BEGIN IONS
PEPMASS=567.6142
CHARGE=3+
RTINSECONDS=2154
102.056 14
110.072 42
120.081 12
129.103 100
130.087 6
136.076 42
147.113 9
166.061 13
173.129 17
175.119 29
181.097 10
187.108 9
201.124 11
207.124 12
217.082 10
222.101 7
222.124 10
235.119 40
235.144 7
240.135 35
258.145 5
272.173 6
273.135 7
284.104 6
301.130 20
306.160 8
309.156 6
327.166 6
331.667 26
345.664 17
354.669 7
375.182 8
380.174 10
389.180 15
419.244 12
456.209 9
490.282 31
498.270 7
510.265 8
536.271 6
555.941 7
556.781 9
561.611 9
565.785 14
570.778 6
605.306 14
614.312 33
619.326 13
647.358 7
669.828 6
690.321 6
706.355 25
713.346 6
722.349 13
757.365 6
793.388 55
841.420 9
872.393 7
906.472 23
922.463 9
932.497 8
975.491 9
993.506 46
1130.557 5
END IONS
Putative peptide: Q(+0.98)KSEPHSLSSEALMR (99%)
Monoisotopic mass: 1699.8199 Da; Matched intensity: 60%; Bonds covered: 12 of 14; Source protein: Diablo IAP-binding mitochondrial protein (DIABLO, Q9NR28); Protein positions: 61-75; Species: Homo sapiens; Precursor neutral mass: 1699.821 Da
Fragment assignments:
a1 102.056
imm H 110.072
int. SL-CO 173.129
y1 175.119
int. SL 201.124
int. PH-CO 207.124
int. SE 217.082
int. PH 235.119
b2-H2O 240.135
b2 258.145
y2 306.160
b3-H2O 327.166
b6-H2O²⁺ 345.664
b6²⁺ 354.669
b7-H2O²⁺ 389.180
y3 419.244
b4-H2O 456.209
y4 490.282
y10-H2O²⁺ 556.781
precursor-H2O³⁺ 561.611
y10²⁺ 565.785
y11-H2O²⁺ 605.306
y11²⁺ 614.312
y5 619.326
y12-H2O²⁺ 669.828
b6-H2O 690.321
y6 706.355
y13-H2O²⁺ 713.346
y13²⁺ 722.349
y7 793.388
y8 906.472
y9-H2O 975.491
y9 993.506
y10 1130.557

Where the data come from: The biological material was derived from Homo sapiens. Sample conditions: material: bladder tissue; method: LC-MS/MS, Q Exactive HF. Fragmentation used: HCD.